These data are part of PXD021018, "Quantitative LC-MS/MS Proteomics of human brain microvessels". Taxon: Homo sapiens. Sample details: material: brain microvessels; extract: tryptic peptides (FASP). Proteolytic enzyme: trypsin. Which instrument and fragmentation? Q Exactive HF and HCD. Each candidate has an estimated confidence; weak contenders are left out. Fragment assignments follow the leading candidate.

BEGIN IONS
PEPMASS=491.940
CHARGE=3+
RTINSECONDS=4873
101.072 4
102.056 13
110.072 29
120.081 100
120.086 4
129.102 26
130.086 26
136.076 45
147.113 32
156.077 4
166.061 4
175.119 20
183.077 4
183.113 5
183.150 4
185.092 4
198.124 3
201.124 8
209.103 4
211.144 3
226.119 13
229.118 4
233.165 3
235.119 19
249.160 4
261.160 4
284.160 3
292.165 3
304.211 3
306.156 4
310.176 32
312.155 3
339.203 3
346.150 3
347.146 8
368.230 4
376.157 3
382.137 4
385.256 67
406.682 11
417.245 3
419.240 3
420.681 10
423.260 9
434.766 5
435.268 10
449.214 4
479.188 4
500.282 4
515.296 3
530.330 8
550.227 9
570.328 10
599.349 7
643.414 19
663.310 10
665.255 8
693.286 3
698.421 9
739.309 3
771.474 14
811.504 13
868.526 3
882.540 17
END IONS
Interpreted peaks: {"y(1) +R": 175.119, "y(3) +PL": 385.256, "y(4) +D": 500.282, "y(5) +V": 599.349, "y(6) +V": 698.421, "y(7) +I": 811.504, "y(8) +A": 882.540, "b(2) +ID": 229.118, "b(6)": 663.310, "y(3)-NH3": 368.230, "a(2)": 201.124, "int. PHA": 306.156, "int. VDP": 312.155, "int. PHAI": 419.240, "int. DEPH": 479.188, "E immonium": 102.056, "H immonium": 110.072}
Assignment: IDEPHAIVVDPLR
Confidence: 0.99
Other possibilities: none
Elemental formula: C66H108N18O20
Calculated mass: 1472.7987 Da
Share of listed intensity explained: 30%
Bonds covered: 8 of 12
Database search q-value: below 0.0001
From protein: Prolow-density lipoprotein receptor-related protein 1 (LRP1, Q07954)
Protein positions: 4000-4012
Species: Homo sapiens
Specificity: one end was not made by the enzyme
Stretches of unproven order: I1-D2, E3-H5, P11-L12